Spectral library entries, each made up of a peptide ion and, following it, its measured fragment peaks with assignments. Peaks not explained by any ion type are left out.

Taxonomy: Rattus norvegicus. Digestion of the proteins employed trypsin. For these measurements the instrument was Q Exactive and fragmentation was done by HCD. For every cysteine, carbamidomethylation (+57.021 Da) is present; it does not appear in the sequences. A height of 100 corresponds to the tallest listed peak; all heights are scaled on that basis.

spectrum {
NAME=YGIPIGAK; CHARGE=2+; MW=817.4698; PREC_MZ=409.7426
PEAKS
(147.1126;27) y1
(193.0971;16) a2
(200.1392;4) y2-18
(218.1503;6) y2
(221.0921;32) b2
(268.1654;19) internal GIP
(275.1709;40) y3
(339.2034;16) internal PIGA
(388.2552;8) y4
(485.3080;100) y5
(598.3904;6) y6
(655.4139;32) y7
}
Conf.: 0.99